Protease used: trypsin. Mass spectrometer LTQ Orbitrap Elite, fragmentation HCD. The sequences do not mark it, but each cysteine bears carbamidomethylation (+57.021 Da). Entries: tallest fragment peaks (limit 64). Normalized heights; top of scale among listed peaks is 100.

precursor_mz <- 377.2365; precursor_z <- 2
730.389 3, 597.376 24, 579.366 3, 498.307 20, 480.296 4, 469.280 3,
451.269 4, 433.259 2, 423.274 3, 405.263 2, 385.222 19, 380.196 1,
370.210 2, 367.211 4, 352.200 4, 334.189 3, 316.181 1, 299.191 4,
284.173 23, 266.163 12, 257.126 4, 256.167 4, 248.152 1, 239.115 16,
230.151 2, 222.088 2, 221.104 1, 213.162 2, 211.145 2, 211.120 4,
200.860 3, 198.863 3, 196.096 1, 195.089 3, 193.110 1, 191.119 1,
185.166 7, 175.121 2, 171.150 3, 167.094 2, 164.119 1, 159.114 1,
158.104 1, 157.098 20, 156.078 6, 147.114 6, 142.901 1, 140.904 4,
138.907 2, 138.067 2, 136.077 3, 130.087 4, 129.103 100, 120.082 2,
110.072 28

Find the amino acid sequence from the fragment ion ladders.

For the precursor at m/z 377.2365 in charge state 2+, the neutral mass is 752.458 Da.

We read the y series from the C-terminus, starting from water plus a proton (19.018):
y1 147.114: +128.096 = K
y2 284.173: +137.059 = H
y3 385.222: +101.049 = T
y4 498.307: +113.085 = L/I
y5 597.376: +99.069 = V
Between the last y ion and the whole peptide (MH+): 156.09 = a gap consistent with R, or G + V

Take a proton (1.007) as the start and read the b series from the N-terminus:
b? 157.098: +156.091 = a gap consistent with R, or G + V
b? 256.167: +99.069 = V

Partial sequence: {156.091}VLTHK. L = Leu or Ile.

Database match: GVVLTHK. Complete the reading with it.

Gap 156.091 -> GV (156.090)
Its calculated mass is 752.454 Da, and the precursor gives 752.458.

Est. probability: 98%
Assigned peaks: 129.10 is a(2); 110.07 is H immonium; 597.38 is y(5); 284.17 is y(2); 498.31 is y(4); 157.10 is b(2); 385.22 is y(3); 239.12 is internal-TH; 266.16 is y(2)-H2O; 185.17 is internal-VL-CO; 147.11 is y(1); 352.20 is internal-LTH; 480.30 is y(4)-H2O; 130.09 is y(1)-NH3; 256.17 is b(3); 367.21 is y(3)-H2O; 451.27 is internal-VLTH; 211.12 is internal-TH-CO; 299.19 is y(5)^2+; 579.37 is y(5)-H2O; 334.19 is internal-LTH-H2O; 213.16 is internal-VL; 158.10 is b(2) M+1; 221.10 is internal-TH-H2O